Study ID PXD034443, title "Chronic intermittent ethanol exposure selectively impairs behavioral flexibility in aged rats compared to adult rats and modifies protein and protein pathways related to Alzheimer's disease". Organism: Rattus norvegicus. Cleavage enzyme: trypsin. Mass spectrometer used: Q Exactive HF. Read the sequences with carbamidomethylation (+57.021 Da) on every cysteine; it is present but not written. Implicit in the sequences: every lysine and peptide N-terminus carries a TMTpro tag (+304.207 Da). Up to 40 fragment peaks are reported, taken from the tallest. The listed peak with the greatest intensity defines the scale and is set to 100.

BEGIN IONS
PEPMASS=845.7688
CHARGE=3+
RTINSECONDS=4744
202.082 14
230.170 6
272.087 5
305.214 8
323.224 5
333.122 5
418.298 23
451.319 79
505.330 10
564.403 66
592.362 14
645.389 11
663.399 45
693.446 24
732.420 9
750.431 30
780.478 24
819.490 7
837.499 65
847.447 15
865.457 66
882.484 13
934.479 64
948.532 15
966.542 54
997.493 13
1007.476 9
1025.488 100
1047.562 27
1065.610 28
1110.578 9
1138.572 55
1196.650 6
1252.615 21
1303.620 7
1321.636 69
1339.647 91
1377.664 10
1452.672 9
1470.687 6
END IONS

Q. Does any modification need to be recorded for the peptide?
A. None to report.

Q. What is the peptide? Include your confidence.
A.
  ISSASDCINSMVEGSELK - 0.99

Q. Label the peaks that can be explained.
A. 202.082 -> NS internal | 305.214 -> intact tag | 333.122 -> NSM internal | 418.298 -> b1 | 451.319 -> y1 | 505.330 -> b2 | 564.403 -> y2 | 592.362 -> b3 | 645.389 -> b4-H2O | 663.399 -> b4 | 693.446 -> y3 | 732.420 -> b5-H2O | 750.431 -> b5 | 780.478 -> y4 | 819.490 -> y5-H2O | 837.499 -> y5 | 847.447 -> b6-H2O | 865.457 -> b6 | 948.532 -> y6-H2O | 966.542 -> y6 | 997.493 -> a7 | 1007.476 -> b7-H2O | 1025.488 -> b7 | 1065.610 -> y7 | 1110.578 -> a8 | 1138.572 -> b8 | 1196.650 -> y8 | 1252.615 -> b9 | 1321.636 -> b10-H2O | 1339.647 -> b10 | 1452.672 -> b11-H2O | 1470.687 -> b11

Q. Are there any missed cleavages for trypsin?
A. None.

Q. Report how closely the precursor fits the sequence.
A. Calculated m/z: 845.7691; error: -0.3 ppm.